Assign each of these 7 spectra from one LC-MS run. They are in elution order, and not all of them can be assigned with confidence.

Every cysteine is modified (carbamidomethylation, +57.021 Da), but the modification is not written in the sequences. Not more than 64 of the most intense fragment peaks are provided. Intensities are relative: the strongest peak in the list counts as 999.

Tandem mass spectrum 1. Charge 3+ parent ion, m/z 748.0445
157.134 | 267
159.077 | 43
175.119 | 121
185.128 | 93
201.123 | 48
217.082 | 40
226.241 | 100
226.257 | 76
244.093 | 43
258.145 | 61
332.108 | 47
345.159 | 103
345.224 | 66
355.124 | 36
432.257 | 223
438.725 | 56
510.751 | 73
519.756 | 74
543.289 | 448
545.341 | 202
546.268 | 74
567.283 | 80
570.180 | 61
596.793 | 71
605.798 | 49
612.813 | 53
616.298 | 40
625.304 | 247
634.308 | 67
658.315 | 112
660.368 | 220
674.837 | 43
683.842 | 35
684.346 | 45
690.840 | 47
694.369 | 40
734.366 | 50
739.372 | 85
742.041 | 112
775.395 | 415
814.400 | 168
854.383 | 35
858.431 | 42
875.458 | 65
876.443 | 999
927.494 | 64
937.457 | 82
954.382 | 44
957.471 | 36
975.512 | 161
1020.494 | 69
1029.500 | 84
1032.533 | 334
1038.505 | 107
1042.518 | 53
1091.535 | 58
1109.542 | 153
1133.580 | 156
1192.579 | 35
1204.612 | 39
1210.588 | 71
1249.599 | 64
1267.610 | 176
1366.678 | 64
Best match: AICIVHNETATGVTN[Deamidated]DISAVR
Confidence in the match: 0.99
Other candidates: none close
Elemental formula: C93H156N28O34S; Measured neutral mass: 2241.112 Da; Order not fixed by the main ion series: A1-I2, I4-H6, N7-E8, A19-V20
Identified fragments: 876.44 is y8; 775.40 is y7; 1032.53 is y10; 157.13 is a2; 625.30 is b12-H2O^2; 432.26 is y4; 660.37 is y6; 545.34 is y5; 1267.61 is b12; 975.51 is y9; 1133.58 is y11; 1109.54 is b10; 175.12 is y1; 742.04 is precursor-H2O^3; 1038.51 is b9; 345.16 is b3; 185.13 is b2; 1029.50 is y19^2; 937.46 is b8; 519.76 is b9^2; 546.27 is b10-H2O^2; 510.75 is b9-H2O^2; 1210.59 is b11; 596.79 is b11-H2O^2; 1020.49 is b9-H2O; 634.31 is b12^2; 345.22 is y3; 1249.60 is b12-H2O; 1366.68 is b13; 258.15 is internal TGV; 1091.54 is b10-H2O; 438.73 is y8^2; 734.37 is b14^2; 605.80 is b11^2; 201.12 is internal VT; 332.11 is internal TN[Deamidated]D; 684.35 is b13^2 M+1; 159.08 is internal TG; 244.09 is internal NE; 674.84 is b13-H2O^2; 858.43 is y8-H2O; 217.08 is internal TN[Deamidated]; 694.37 is b6; 1204.61 is y12; 1192.58 is b11-H2O; 683.84 is b13^2

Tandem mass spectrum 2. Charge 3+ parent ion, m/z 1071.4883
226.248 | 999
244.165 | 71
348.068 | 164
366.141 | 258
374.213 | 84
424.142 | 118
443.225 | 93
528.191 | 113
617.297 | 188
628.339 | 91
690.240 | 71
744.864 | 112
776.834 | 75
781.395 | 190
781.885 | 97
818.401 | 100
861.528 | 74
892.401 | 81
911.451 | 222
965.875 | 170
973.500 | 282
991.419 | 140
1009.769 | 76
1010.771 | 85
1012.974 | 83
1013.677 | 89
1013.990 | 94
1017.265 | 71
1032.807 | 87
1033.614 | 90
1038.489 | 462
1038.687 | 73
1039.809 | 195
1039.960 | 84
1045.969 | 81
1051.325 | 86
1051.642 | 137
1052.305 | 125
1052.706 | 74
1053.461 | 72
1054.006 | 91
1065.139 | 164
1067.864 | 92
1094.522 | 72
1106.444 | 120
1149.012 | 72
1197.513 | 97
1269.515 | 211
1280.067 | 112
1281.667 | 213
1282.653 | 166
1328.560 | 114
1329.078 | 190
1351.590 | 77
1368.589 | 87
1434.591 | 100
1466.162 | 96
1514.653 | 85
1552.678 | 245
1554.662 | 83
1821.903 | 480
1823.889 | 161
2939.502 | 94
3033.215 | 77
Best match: AIGSNIFDKPTHPNS[Phospho]PSVYDCVDNEAQR with an M+1 precursor
Confidence in the match: 0.90
Other candidates: none close
Elemental formula: C133H204N39O50PS; Organism: Arabidopsis thaliana; Measured neutral mass: 3211.443 Da (M+1 peak); Order not fixed by the main ion series: A1-I2, G3-N5, F7-D8, K9-H12, P13-S15, P16-S17, C21-D23, N24-E25, A26-R28
Identified fragments: 1038.49 is precursor-H3PO4^3; 1552.68 is y13; 1281.67 is b12; 1269.52 is y10; 781.40 is b15-H3PO4^2; 617.30 is y5; 965.88 is y16^2; 1065.14 is precursor-H2O^3; 991.42 is y8; 1106.44 is y9; 1328.56 is y22^2; 818.40 is b8; 1197.51 is y20^2; 443.23 is b5; 1368.59 is y11; 374.21 is y3; 1009.77 is y26^3; 776.83 is y13^2

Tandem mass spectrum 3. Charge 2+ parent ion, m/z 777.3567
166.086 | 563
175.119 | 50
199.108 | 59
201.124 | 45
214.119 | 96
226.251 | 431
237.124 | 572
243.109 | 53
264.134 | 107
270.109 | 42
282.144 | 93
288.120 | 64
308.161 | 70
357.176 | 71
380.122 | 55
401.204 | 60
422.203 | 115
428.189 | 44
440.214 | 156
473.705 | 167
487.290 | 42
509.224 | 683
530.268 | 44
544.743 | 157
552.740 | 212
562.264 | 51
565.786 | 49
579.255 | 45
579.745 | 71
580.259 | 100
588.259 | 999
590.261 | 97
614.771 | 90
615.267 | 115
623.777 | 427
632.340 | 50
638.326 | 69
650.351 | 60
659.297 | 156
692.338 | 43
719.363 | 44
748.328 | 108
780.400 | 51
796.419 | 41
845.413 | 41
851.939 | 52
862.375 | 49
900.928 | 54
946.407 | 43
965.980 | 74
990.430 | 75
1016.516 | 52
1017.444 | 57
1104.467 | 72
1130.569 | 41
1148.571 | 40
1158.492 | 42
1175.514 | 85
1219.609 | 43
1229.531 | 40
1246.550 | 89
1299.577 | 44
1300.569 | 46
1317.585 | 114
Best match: SAPTT[Phospho]PINQNAAAAF
Confidence in the match: 0.90
Other candidates: S[Phospho]APTTPINQNAAAAF, probability 0.05
The fragments leave the site open.
Elemental formula: C64H101N18O25P; Measured neutral mass: 1552.699 Da; Termini: one end was not made by the enzyme; Order not fixed by the main ion series: S1-T4, P6-I7
Identified fragments for the leading candidate: 237.12 is y2; 166.09 is y1; 440.21 is b5-H3PO4; 1317.59 is b13; 748.33 is b7; 590.26 is internal PTT[Phospho]PI; 214.12 is internal AAA; 1246.55 is b12; 1175.51 is b11; 990.43 is b9; 1104.47 is b10; 357.18 is b4; 308.16 is y3; 638.33 is internal PINQNA; 650.35 is b7-H3PO4; 380.12 is internal PTT[Phospho]; 1016.52 is y10; 862.38 is b8; 1300.57 is b13-NH3; 1299.58 is b13-H2O; 428.19 is internal NQNA; 692.34 is y7; 1219.61 is b13-H3PO4; 1158.49 is b11-NH3; 1148.57 is b12-H3PO4; 1229.53 is b12-NH3

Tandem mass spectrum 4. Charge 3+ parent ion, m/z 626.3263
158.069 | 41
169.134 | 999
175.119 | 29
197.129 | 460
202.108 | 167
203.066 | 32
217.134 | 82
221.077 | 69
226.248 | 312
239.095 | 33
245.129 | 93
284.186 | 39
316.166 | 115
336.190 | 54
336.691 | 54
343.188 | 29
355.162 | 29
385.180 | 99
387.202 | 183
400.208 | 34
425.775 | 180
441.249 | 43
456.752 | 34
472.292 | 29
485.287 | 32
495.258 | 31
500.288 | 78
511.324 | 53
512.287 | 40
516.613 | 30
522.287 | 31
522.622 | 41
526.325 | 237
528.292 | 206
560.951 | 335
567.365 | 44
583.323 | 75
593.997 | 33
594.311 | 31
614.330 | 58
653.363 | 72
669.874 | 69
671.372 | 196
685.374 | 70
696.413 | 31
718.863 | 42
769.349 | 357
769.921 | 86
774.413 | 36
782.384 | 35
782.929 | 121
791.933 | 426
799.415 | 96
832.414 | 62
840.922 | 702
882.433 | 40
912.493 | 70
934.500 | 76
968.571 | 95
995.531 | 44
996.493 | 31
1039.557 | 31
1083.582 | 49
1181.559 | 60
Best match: PVPFAAINANLPETS[Phospho]KK
Confidence in the match: 0.80
Other candidates: PVPFAAINANLPET[Phospho]SKK, probability 0.15
The fragments leave the site open.
Measured neutral mass: 1875.957 Da
Identified fragments for the leading candidate: 169.13 is a2; 840.92 is y15^2; 197.13 is b2; 791.93 is y15-H3PO4^2; 769.35 is y6; 560.95 is y15^3; 671.37 is y6-H3PO4; 387.20 is internal PFAA; 316.17 is internal PFA; 385.18 is y6^2; 245.13 is internal PF; 217.13 is internal PF-CO; 500.29 is internal PFAAI; 583.32 is b6; 669.87 is y13-H3PO4^2; 832.41 is y15-NH3^2; 1181.56 is y10; 614.33 is internal PFAAIN; 336.19 is y6-H3PO4^2; 1083.58 is y10-H3PO4; 995.53 is b10; 441.25 is b4; 718.86 is y13^2; 882.43 is y7; 512.29 is b5; 696.41 is b7

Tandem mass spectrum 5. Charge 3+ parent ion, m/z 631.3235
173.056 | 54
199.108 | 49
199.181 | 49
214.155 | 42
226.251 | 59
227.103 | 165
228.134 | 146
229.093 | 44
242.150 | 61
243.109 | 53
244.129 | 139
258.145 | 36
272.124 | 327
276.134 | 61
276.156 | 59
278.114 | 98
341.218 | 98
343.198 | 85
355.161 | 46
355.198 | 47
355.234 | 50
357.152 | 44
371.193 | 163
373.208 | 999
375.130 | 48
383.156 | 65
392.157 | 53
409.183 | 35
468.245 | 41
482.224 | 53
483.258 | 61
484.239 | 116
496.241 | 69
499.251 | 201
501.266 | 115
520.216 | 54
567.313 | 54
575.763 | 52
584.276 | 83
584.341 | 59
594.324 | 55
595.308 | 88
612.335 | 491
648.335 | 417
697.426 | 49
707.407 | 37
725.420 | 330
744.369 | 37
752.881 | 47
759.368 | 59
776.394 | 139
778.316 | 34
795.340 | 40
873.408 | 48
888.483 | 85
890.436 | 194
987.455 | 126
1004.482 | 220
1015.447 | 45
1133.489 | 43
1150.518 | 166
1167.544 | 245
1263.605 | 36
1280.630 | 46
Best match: N[Deamidated]GVVQLIYNNQFQPEK
Confidence in the match: 0.95
Other candidates: none close
Elemental formula: C85H130N22O27; Measured neutral mass: 1890.949 Da; Order not fixed by the main ion series: N1-G2, E15-K16
Identified fragments: 373.21 is y3; 612.34 is b6; 648.34 is y5; 725.42 is b7; 272.12 is b3; 1167.54 is y9; 1004.48 is y8; 499.25 is b5; 890.44 is y7; 1150.52 is y9-NH3; 227.10 is internal PE; 371.19 is b4; 228.13 is internal VQ; 776.39 is y6; 244.13 is a3; 987.46 is y8-NH3; 484.24 is y4-NH3; 501.27 is y4; 278.11 is internal YN; 341.22 is internal VQL; 595.31 is b6-NH3; 343.20 is a4; 888.48 is b8; 584.28 is y9^2; 483.26 is y4-H2O; 276.13 is internal QF; 242.15 is internal QL; 759.37 is y6-NH3; 584.34 is a6; 276.16 is y2; 594.32 is b6-H2O; 520.22 is internal YNNQ; 173.06 is b2; 243.11 is internal NQ; 392.16 is internal YNN; 482.22 is b5-NH3; 575.76 is y9-NH3^2; 355.23 is internal QLI; 697.43 is a7; 199.11 is internal PE-CO; 873.41 is y7-NH3; 752.88 is y12-NH3^2; 355.20 is y3-H2O; 1280.63 is y10; 355.16 is internal QPE; 357.15 is internal NNQ; 229.09 is internal NN; 214.16 is internal QL-CO; 707.41 is b7-H2O; 258.15 is y2-H2O; 1263.61 is y10-NH3

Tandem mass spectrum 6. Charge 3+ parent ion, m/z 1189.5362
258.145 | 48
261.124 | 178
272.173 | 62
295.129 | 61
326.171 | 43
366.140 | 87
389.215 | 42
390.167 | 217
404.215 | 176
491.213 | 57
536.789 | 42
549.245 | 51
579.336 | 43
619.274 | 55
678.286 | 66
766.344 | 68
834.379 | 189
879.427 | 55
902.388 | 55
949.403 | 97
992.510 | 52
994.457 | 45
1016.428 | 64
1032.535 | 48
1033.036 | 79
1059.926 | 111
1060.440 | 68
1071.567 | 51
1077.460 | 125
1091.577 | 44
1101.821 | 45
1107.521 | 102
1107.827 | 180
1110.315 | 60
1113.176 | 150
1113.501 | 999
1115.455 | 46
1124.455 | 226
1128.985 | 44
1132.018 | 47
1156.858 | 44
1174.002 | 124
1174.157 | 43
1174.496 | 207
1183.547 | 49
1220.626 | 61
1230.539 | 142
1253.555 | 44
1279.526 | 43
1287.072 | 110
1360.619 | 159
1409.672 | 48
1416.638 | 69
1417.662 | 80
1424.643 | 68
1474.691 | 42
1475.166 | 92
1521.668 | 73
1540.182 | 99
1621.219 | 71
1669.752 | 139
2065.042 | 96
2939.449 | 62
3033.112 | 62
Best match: DIPYETQFLLVESNDGSHLESDGAN[Deamidated]GVECNQK
Confidence in the match: 0.99
Other candidates: none close
Elemental formula: C150H228N40O59S; Measured neutral mass: 3565.587 Da; Order not fixed by the main ion series: D1-I2, Y4-E5, N14-H18, L19-E20, S21-D22, G23-A24, G26-V27, N30-K32
Identified fragments: 1113.50 is y30^3; 1124.46 is y21^2; 390.17 is internal PYE; 1174.50 is y11-H2O; 834.38 is y7; 261.12 is internal PY; 1360.62 is y25^2; 1230.54 is y23^2; 1669.75 is y30^2; 1077.46 is y10; 1174.00 is y22^2; 1059.93 is y20^2; 1287.07 is y24^2; 1107.52 is b9; 949.40 is y8; 1475.17 is y27^2; 1521.67 is y14; 1621.22 is y29^2; 1424.64 is y26^2; 766.34 is internal PYETQF; 1060.44 is y10-NH3; 678.29 is y5; 1016.43 is y19^2; 1220.63 is b10; 491.21 is internal PYET; 619.27 is internal PYETQ; 549.25 is y4; 1183.55 is precursor-H2O^3; 258.15 is y2-NH3; 1115.46 is y21-H2O^2; 994.46 is b8; 1279.53 is y12; 326.17 is b3; 389.22 is y3

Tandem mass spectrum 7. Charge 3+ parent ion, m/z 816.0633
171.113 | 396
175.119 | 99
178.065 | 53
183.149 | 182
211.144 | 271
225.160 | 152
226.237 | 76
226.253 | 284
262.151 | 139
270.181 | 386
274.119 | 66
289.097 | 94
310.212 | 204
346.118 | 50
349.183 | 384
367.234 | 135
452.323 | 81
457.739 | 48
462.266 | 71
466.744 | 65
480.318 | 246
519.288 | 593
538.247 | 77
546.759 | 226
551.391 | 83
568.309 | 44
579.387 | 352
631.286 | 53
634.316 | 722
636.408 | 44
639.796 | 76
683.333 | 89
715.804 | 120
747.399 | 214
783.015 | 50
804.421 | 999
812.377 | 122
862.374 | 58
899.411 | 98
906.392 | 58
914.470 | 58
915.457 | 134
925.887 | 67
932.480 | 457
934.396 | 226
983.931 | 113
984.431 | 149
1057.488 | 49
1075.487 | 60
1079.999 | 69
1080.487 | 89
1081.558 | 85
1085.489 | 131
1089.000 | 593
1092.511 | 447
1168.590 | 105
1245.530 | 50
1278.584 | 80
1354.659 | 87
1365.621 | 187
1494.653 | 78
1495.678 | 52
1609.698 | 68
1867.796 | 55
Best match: GLVPLVGSNN[Deamidated]ESWCQGLDGLSSR
Confidence in the match: 0.65
Other candidates: GLVPLVGSN[Deamidated]NESWCQGLDGLSSR, probability 0.35
The fragments leave the site open.
Measured neutral mass: 2445.168 Da
Identified fragments for the leading candidate: 804.42 is y8; 634.32 is y6; 519.29 is y5; 1089.00 is y20^2; 932.48 is y9; 1092.51 is y10; 171.11 is b2; 270.18 is b3; 349.18 is y3; 579.39 is b6; 211.14 is internal PL; 480.32 is b5; 546.76 is y10^2; 934.40 is y17^2; 747.40 is y7; 310.21 is internal LVP; 1365.62 is y12; 183.15 is internal PL-CO; 984.43 is y18^2 M+1; 262.15 is y2; 367.23 is b4; 915.46 is y9-NH3; 983.93 is y18^2; 1168.59 is b12; 175.12 is y1; 289.10 is internal CQ; 1080.49 is y20-NH3^2; 1354.66 is b13; 1081.56 is b11; 551.39 is a6; 452.32 is a5; 1278.58 is y11; 1494.65 is y13; 538.25 is y10-NH3^2; 639.80 is y11^2; 462.27 is y4; 1080.00 is y20-H2O^2; 1609.70 is y14; 925.89 is y17-NH3^2; 274.12 is internal SW; 466.74 is y9^2; 1075.49 is y10-NH3; 862.37 is y15^2; 914.47 is y9-H2O; 1867.80 is y17; 631.29 is y11-NH3^2; 346.12 is internal CQG; 457.74 is y9-H2O^2; 568.31 is internal PLVGSN; 636.41 is b7

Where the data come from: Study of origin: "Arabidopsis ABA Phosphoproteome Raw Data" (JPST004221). The material is from Arabidopsis thaliana. For digestion, trypsin was used. Setup: Q Exactive, HCD.